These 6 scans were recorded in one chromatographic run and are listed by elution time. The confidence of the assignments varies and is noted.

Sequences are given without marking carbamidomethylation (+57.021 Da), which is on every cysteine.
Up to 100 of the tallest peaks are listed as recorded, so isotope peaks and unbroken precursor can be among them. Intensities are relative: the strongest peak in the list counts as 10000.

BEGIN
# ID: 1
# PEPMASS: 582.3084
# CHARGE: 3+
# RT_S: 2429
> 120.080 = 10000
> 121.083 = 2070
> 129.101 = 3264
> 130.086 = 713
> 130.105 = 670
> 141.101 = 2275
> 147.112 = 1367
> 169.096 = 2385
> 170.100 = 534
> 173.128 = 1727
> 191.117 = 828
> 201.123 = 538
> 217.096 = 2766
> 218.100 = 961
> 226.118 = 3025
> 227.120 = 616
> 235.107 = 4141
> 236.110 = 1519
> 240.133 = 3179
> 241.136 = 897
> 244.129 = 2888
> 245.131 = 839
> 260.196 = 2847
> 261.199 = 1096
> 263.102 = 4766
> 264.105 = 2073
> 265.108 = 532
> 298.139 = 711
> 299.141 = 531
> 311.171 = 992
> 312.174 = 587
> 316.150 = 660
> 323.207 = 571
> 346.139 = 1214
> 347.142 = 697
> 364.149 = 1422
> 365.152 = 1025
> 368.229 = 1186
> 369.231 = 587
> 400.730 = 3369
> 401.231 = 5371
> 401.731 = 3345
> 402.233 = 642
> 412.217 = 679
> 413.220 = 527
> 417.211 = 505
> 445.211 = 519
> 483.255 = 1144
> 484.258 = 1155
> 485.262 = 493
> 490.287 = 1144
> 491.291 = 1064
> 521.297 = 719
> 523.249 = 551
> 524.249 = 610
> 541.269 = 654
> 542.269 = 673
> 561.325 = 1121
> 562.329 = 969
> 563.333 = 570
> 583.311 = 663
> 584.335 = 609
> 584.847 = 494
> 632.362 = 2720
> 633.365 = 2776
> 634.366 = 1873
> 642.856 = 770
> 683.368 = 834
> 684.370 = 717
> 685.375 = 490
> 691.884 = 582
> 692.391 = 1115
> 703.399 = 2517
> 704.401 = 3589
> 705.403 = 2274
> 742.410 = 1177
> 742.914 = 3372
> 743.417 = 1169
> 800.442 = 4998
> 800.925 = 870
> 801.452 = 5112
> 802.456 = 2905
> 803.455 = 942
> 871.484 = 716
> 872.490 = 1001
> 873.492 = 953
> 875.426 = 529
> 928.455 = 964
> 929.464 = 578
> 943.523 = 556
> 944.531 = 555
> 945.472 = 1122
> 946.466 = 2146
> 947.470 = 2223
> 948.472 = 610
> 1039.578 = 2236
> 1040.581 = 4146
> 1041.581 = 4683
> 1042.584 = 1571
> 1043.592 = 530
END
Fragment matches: 120.080 immonium F, 801.452 y8 M+1, 800.442 y8, 263.102 b2, 235.107 a2, 400.730 y8^2, 129.101 y1-H2O, 240.133 internal PAA, 226.118 internal AAT-H2O, 802.456 y8 M+2, 244.129 internal AAT, 260.196 y2, 632.362 y6, 703.399 y7, 1039.578 y11, 264.105 b2 M+1, 121.083 immonium F M+1, 236.110 a2 M+1, 364.149 b3, 147.112 y1, 346.139 b3-H2O, 368.229 internal KPAA, 490.287 y4, 945.472 b9, 561.325 y5, 261.199 y2 M+1, 311.171 internal AAPA, 928.455 b9-NH3, 803.455 y8 M+3, 241.136 internal PAA M+1, 245.131 internal AAT M+1, 871.484 y9, 130.086 y1-NH3, 298.139 internal DTV-H2O, 412.217 internal DKPA, 130.105 y1-H2O M+1, 316.150 internal DTV, 227.120 internal AAT-H2O M+1, 584.335 y12^2, 369.231 internal KPAA M+1, 929.464 b9-NH3 M+1, 265.108 b2 M+2, 445.211 b4-H2O
Assignment: FDTVDKPAAPAAATQ[Deamidated]LK
Chance of being right: 99%
Modifications: deamidation on Q15; Calculated mass: 1743.9043 Da; Intensity explained: 53%; From protein: S-layer protein (slp, Q6M088); Order taken from the database: F1-D2, V4-D5, P7-A8, T14-Q15

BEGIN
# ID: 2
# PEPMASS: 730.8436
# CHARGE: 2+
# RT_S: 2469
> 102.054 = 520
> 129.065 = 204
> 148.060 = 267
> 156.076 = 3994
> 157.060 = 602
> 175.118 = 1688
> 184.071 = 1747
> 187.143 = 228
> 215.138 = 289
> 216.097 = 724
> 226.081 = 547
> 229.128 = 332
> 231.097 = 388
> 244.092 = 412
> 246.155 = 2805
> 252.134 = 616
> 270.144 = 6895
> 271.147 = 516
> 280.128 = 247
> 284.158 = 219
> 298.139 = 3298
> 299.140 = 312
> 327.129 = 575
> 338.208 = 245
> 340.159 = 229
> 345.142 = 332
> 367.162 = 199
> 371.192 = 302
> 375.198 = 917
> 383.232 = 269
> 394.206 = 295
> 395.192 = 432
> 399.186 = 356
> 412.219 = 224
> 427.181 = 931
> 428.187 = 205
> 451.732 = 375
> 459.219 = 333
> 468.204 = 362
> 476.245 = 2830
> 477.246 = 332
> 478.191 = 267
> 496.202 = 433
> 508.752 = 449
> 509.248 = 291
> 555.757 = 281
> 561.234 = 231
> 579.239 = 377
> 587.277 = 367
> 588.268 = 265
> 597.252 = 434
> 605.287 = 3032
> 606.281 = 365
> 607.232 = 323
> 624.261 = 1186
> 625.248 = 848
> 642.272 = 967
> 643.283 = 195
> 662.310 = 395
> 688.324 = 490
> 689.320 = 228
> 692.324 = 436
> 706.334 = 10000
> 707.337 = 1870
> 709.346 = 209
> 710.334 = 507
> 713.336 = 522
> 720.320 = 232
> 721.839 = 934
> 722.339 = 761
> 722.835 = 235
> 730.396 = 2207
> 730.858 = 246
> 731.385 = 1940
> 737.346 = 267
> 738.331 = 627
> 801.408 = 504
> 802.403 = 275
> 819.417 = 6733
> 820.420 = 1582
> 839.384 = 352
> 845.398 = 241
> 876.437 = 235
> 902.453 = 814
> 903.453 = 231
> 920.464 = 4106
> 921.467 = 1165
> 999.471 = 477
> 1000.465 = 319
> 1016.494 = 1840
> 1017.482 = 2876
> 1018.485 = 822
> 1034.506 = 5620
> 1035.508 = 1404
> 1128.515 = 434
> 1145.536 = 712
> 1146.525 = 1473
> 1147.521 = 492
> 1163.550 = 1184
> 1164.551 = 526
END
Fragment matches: 706.334 y6, 270.144 a3, 819.417 y7, 1034.506 y9, 920.464 y8, 298.139 b3, 605.287 y5, 1017.482 y9-NH3, 476.245 y4, 246.155 y2, 707.337 y6 M+1, 1016.494 y9-H2O, 175.118 y1, 820.420 y7 M+1, 1146.525 y10-NH3, 1035.508 y9 M+1, 624.261 b6-H2O, 1163.550 y10, 921.467 y8 M+1, 642.272 b6, 721.839 prec-H2O^2, 427.181 b4, 375.198 y3, 625.248 b6-NH3, 1018.485 y9-NH3 M+1, 902.453 y8-H2O, 722.339 prec-H2O^2 M+1, 216.097 internal NT, 1145.536 y10-H2O, 738.331 b7-NH3, 157.060 a2, 226.081 internal EN-H2O, 1164.551 y10 M+1, 102.054 immonium E, 271.147 a3 M+1, 801.408 y7-H2O, 1147.521 y10-NH3 M+1, 688.324 y6-H2O, 508.752 y9-H2O^2, 244.092 internal EN, 231.097 internal TE, 451.732 y8-H2O^2, 587.277 y5-H2O, 399.186 a4, 459.219 y4-NH3, 477.246 y4 M+1, 229.128 y2-NH3, 299.140 b3 M+1, 215.138 internal TL, 737.346 b7-H2O, 280.128 b3-H2O, 722.835 prec-H2O^2 M+2, 903.453 y8-H2O M+1, 187.143 internal TL-CO, 428.187 b4 M+1
Assignment: D[Dehydrated]SLENTLTETEAR
Chance of being right: 45%
Not ruled out: DS[Dehydrated]LENTLTETEAR (prob. 40%)
These differ only in where the modification sits.

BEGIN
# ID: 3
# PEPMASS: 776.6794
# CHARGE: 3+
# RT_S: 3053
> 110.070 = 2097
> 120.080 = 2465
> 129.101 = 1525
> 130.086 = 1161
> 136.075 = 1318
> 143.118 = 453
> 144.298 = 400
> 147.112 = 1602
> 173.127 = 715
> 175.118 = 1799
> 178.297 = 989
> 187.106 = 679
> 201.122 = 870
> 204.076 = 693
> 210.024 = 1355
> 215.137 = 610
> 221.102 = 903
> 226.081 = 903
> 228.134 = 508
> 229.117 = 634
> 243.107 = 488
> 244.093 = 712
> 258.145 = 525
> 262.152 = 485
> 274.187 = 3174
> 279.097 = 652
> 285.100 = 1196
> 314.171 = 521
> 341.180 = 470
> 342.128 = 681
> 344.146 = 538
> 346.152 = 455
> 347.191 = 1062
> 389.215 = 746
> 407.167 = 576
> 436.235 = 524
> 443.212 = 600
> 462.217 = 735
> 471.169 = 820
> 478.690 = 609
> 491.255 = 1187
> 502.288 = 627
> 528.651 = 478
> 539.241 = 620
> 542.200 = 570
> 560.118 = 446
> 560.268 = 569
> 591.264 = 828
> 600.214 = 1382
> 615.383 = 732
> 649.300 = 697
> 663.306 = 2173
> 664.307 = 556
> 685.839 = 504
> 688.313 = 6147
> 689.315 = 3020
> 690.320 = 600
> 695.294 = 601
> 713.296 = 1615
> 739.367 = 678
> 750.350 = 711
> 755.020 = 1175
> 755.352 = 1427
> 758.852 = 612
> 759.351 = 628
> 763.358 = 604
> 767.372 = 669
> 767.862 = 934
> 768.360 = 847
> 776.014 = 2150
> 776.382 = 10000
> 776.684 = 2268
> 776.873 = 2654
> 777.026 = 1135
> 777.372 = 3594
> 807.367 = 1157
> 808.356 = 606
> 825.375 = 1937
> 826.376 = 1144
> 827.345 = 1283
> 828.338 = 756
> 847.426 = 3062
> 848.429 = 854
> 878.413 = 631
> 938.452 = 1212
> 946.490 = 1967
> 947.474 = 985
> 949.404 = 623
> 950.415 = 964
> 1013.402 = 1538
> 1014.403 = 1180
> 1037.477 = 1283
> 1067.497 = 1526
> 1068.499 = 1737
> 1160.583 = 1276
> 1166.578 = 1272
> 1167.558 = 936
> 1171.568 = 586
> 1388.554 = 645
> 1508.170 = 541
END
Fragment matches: 688.313 y6, 689.315 y6 M+1, 120.080 immonium F, 776.014 prec^3, 110.070 immonium H, 825.375 y7, 1068.499 y9 M+1, 713.296 b6, 147.112 y1, 1013.402 b9, 1067.497 y9, 129.101 y1-H2O, 600.214 b5, 827.345 b7, 1166.578 y10, 938.452 y8, 285.100 b2, 1014.403 b9 M+1, 130.086 y1-NH3, 807.367 y14^2, 826.376 y7 M+1, 347.191 y3, 950.415 b9-CH4SO M+1, 221.102 b2-CH4SO, 591.264 y5, 471.169 b4, 462.217 y4, 750.350 y13^2, 342.128 internal PED, 1388.554 b12, 949.404 b9-CH4SO, 478.690 b8^2, 808.356 y7-NH3, 695.294 b6-H2O, 690.320 y6 M+2, 407.167 b4-CH4SO, 258.145 y2-H2O, 685.839 y12^2
Assignment: HM[Oxidation]ADEINEGFVEIHPEDAEK picked at isotope +2
Chance of being right: 90%
Not ruled out: H[Oxidation]MADEINEGFVEIHPEDAEK picked at isotope +2 (prob. 10%)
These differ only in where the modification sits.
Modifications: oxidation on M2; Calculated mass: 2325.0219 Da; Intensity explained: 42%; From protein: F420-dependent formate dehydrogenase 1 subunit alpha (fdhA1, Q6LXQ1); Order taken from the database: H1-M2, A3-D4, A18-E19

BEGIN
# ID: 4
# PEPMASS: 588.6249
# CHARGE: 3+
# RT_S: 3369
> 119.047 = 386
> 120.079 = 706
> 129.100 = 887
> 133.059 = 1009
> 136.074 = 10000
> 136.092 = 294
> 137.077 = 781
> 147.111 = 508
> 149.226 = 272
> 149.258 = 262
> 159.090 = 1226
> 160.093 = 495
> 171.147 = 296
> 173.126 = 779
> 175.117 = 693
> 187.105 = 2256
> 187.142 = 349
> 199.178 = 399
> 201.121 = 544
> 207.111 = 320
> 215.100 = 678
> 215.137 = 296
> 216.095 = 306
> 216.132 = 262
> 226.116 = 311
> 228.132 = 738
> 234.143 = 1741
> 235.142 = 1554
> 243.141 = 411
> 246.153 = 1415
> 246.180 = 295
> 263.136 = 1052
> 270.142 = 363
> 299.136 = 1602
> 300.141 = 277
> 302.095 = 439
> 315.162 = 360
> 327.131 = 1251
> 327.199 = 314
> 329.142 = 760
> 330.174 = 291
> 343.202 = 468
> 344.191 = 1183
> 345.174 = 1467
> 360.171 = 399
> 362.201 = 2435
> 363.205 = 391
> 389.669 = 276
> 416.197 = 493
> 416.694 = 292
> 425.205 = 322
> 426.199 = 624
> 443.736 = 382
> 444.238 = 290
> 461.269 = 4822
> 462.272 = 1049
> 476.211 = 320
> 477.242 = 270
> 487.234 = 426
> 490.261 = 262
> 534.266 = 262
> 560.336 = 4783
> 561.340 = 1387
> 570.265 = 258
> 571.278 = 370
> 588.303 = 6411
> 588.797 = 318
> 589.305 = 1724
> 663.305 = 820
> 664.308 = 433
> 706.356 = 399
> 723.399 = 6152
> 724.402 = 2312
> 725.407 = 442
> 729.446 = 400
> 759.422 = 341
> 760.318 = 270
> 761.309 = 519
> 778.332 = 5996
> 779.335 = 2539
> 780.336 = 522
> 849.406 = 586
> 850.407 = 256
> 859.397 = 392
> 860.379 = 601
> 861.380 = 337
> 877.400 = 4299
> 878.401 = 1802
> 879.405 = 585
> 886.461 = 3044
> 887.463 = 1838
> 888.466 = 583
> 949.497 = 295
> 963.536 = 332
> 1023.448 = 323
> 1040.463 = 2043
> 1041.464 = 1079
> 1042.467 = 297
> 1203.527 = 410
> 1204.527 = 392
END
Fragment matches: 136.074 immonium Y, 723.399 y6, 778.332 b7, 461.269 y4, 560.336 y5, 877.400 b8, 886.461 y7, 779.335 b7 M+1, 362.201 y3, 724.402 y6 M+1, 187.105 internal DV-CO, 1040.463 b9, 887.463 y7 M+1, 878.401 b8 M+1, 234.143 y2, 299.136 internal YY-CO, 235.142 internal VY-CO, 345.174 y3-NH3, 561.340 y5 M+1, 327.131 internal YY, 344.191 y3-H2O, 1041.464 b9 M+1, 263.136 internal VY, 462.272 y4 M+1, 129.100 y1-H2O, 663.305 b6, 137.077 immonium Y M+1, 228.132 internal VQ, 120.079 immonium F, 215.100 internal DV, 426.199 internal VYY, 860.379 b8-NH3, 849.406 a8, 879.405 b8 M+2, 888.466 y7 M+2, 780.336 b7 M+2, 761.309 b7-NH3, 147.111 y1, 725.407 y6 M+2, 302.095 internal GED, 664.308 b6 M+1, 243.141 b2, 1203.527 b10, 1204.527 b10 M+1, 859.397 b8-H2O, 363.205 y3 M+1, 443.736 y7^2, 315.162 internal VQS, 861.380 b8-NH3 M+1, 327.199 internal VVQ, 226.116 b2-NH3, 216.095 internal QS, 1042.467 b9 M+2, 330.174 b3, 444.238 y7^2 M+1, 300.141 internal YY-CO M+1, 389.669 b7^2, 760.318 b7-H2O, 477.242 b4, 534.266 b5, 216.132 y2-H2O, 490.261 internal YVVQ, 850.407 a8 M+1
Assignment: KNSFGEDVYYVVQSK picked at isotope +1
Chance of being right: 99%
Modifications: none; Calculated mass: 1761.8574 Da; Intensity explained: 78%; From protein: Abortive phage infection protein C-terminal domain-containing protein (MMP0481, Q6LZZ2); Order taken from the database: K1-N2

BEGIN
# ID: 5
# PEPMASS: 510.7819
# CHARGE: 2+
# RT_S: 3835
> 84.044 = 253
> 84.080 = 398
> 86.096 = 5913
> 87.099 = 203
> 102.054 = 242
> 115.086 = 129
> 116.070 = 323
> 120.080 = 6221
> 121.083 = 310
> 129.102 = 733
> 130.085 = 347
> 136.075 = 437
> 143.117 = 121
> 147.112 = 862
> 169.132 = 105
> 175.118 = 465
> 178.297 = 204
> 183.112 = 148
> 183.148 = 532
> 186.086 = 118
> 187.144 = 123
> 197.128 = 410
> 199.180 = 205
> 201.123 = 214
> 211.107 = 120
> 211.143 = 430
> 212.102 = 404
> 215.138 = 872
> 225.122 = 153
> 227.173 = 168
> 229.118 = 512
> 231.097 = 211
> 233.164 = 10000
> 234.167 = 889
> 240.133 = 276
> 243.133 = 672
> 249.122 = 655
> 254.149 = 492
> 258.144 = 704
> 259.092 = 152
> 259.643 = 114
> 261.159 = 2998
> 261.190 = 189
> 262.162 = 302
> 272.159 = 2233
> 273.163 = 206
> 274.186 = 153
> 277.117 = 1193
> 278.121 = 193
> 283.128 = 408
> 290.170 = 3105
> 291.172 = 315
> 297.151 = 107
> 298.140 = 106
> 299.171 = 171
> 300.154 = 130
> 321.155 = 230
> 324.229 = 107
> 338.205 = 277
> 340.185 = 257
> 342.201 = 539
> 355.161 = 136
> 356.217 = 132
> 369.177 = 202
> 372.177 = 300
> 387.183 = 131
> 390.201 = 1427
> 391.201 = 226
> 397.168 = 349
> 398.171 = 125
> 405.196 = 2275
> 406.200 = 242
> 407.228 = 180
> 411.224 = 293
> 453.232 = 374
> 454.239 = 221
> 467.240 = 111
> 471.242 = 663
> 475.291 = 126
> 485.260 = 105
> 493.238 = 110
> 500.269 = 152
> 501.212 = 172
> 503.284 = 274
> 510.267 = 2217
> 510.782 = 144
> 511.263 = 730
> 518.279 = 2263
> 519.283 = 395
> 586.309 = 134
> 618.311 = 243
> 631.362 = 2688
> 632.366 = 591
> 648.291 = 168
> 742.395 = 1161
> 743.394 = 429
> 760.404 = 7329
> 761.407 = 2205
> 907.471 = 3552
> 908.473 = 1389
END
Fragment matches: 233.164 a2, 760.404 y6, 120.080 immonium F, 86.096 immonium L/I, 907.471 y7, 290.170 y2, 261.159 b2, 631.362 y5, 405.196 y3, 518.279 y4, 272.159 y2-H2O, 761.407 y6 M+1, 390.201 b3, 908.473 y7 M+1, 277.117 internal FE, 742.395 y6-H2O, 234.167 a2 M+1, 215.138 internal EI-CO, 147.112 y1, 129.102 y1-H2O, 243.133 internal EI, 471.242 internal EILD, 249.122 internal FE-CO, 632.366 y5 M+1, 342.201 internal ILD, 229.118 internal LD, 743.394 y6-H2O M+1, 84.080 immonium K-NH3, 519.283 y4 M+1, 130.085 y1-NH3, 291.172 y2 M+1, 121.083 immonium F M+1, 262.162 b2 M+1, 372.177 internal LDE[Methyl], 338.205 internal EIL-H2O, 503.284 b4, 84.044 immonium E-H2O, 406.200 y3 M+1, 102.054 immonium E, 391.201 b3 M+1, 201.123 internal LD-CO, 231.097 internal DE[Methyl]-CO, 273.163 y2-H2O M+1, 199.180 internal IL-CO, 87.099 immonium L/I M+1, 278.121 internal FE M+1, 227.173 internal IL, 225.122 internal EI-H2O, 500.269 y4-H2O, 259.092 internal DE[Methyl], 510.782 prec^2, 356.217 internal EIL, 387.183 y3-H2O, 475.291 a4, 259.643 y4^2, 485.260 internal ILDE[Methyl]
Assignment: LFEILDE[Methyl]K
Chance of being right: 90%
Modifications: methylation on E7; Calculated mass: 1019.5539 Da; Intensity explained: 84%; Order taken from the database: none

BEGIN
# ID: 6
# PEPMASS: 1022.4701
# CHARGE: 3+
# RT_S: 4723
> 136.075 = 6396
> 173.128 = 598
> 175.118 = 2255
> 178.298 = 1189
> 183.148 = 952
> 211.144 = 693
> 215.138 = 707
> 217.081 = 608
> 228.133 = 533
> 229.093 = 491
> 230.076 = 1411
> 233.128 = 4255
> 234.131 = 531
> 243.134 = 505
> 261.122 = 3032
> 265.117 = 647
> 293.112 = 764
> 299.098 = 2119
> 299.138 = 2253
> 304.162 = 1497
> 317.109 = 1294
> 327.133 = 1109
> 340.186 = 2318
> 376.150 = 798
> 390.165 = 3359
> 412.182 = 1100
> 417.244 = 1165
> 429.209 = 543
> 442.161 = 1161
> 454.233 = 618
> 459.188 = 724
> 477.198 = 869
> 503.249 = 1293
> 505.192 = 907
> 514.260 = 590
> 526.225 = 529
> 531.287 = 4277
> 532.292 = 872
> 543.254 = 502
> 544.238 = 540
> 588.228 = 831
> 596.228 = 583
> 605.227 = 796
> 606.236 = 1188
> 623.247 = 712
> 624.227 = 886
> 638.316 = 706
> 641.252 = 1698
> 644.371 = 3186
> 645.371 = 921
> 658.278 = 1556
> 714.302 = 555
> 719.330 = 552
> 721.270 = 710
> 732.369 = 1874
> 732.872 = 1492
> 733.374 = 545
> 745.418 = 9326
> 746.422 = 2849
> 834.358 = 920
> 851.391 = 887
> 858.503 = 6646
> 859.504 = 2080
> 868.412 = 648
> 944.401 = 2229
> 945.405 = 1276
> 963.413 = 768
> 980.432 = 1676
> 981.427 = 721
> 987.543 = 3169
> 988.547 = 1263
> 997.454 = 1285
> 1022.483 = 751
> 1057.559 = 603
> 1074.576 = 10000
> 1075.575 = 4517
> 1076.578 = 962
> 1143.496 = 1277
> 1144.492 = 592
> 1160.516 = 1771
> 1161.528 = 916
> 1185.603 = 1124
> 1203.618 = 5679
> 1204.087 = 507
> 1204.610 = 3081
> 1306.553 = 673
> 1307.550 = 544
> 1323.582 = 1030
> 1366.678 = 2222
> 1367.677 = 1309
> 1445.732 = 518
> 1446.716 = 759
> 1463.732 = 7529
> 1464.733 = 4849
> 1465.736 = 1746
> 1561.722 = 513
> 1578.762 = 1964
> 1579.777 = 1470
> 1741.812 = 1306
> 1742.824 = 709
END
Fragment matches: 1074.576 y9, 745.418 y6, 1463.732 y12, 858.503 y7, 136.075 immonium Y, 1203.618 y10, 1464.733 y12 M+1, 1075.575 y9 M+1, 531.287 y4, 233.128 internal PY-CO, 390.165 internal PYE, 644.371 y5, 987.543 y8, 261.122 internal PY, 746.422 y6 M+1, 340.186 internal PLE, 175.118 y1, 299.138 internal YY-CO, 1366.678 y11, 299.098 b3-H2O, 859.504 y7 M+1, 1578.762 y13, 732.369 y12^2, 1160.516 b10, 1465.736 y12 M+2, 641.252 b6-NH3, 980.432 b9-NH3, 658.278 b6, 304.162 y2, 732.872 y12^2 M+1, 1579.777 y13 M+1, 230.076 b2, 1367.677 y11 M+1, 1741.812 y14, 317.109 b3, 503.249 internal PLEY, 997.454 b9, 1143.496 b10-NH3, 988.547 y8 M+1, 606.236 internal PYESE, 417.244 y3, 442.161 internal YYD, 1185.603 y10-H2O, 327.133 internal YY, 412.182 b4-H2O, 1323.582 b11, 1076.578 y9 M+2, 183.148 internal PL-CO, 645.371 y5 M+1, 1161.528 b10 M+1, 505.192 internal DPYE, 851.391 b8-NH3, 532.292 y4 M+1, 477.198 internal PYES, 376.150 internal YDP, 605.227 internal YYYD, 293.112 internal EY, 1446.716 y12-NH3, 981.427 b9-NH3 M+1, 1742.824 y14 M+1, 215.138 internal IT, 211.144 internal PL, 1306.553 b11-NH3, 868.412 b8, 265.117 internal EY-CO, 217.081 internal ES, 1057.559 y9-NH3, 1144.492 b10-NH3 M+1, 514.260 y4-NH3, 733.374 y12^2 M+2, 1307.550 b11-NH3 M+1, 429.209 internal NSLN, 544.238 b5, 228.133 internal LN, 234.131 internal PY-CO M+1, 526.225 b5-H2O, 1445.732 y12-H2O, 1561.722 y13-NH3, 243.134 internal LE, 229.093 internal NN
Assignment: DNSLNNPLEYYYDPYESEITLNIER picked at isotope +1
Chance of being right: 99%
Modifications: none; Calculated mass: 3063.3985 Da; Intensity explained: 89%; From protein: Abortive phage infection protein C-terminal domain-containing protein (MMP0481, Q6LZZ2); Order taken from the database: D1-N2, L4-N5, P7-L8

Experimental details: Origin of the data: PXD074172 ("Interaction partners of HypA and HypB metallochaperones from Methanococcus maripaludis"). Origin (species): Methanococcus maripaludis. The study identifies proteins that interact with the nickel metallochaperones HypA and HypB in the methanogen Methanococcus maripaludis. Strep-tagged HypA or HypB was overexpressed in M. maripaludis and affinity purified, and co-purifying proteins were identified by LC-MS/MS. Strep-tagged bait proteins purified on Strep-Tactin resin; bait-containing fractions combined and processed (some as gel bands); LC-MS/MS on Orbitrap Fusion Lumos. Protease used: trypsin. The instrument used was Orbitrap Fusion Lumos.